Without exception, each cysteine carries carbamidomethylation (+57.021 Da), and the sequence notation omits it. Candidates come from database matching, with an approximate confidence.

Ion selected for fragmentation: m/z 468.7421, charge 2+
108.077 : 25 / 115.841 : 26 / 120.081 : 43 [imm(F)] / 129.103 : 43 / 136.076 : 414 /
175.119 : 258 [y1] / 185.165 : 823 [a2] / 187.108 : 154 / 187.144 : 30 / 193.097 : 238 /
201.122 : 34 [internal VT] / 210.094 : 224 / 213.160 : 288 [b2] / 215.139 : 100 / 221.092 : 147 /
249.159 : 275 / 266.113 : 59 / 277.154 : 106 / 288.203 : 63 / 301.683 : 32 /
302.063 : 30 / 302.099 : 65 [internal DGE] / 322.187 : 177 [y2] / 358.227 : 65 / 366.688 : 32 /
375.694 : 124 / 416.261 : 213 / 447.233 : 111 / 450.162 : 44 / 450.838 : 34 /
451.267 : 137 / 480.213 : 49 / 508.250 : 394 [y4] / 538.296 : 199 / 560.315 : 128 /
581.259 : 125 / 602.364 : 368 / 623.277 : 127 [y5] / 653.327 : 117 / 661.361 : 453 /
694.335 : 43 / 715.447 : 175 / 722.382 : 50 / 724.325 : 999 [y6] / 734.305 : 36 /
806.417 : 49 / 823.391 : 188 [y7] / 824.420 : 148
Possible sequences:
  IVTDGEFR [confident, 99%]
Modified residues: none
Formula: C41H65N11O14
Error: -1.7 ppm
Cleavages seen: 6 of 7
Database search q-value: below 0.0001
Protein: 5-methyltetrahydropteroyltriglutamate--homocysteine methyltransferase (BSQ49_09375, A0A3S6QQL4)
Residues: 61-68
Taxon: Liquorilactobacillus hordei
Observed mass: 935.470 Da
Probably co-isolated: IYTLGNTR [z=2] - 277.154: b2 | 447.233: y4 | 560.315: y5 | 661.361: y6 | 824.420: y7

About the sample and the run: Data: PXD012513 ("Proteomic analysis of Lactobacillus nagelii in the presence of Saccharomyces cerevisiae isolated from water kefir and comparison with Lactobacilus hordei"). Conditions of this sample: organism: Liquorilactobacillus hordei; strain: TMW 1.1822; material: whole culture cells; treatment: none (single culture); time: 10 hour; medium: water kefir medium. Enzyme used for proteolysis: trypsin. Instrument used: Q Exactive HF. Fragmentation used: HCD.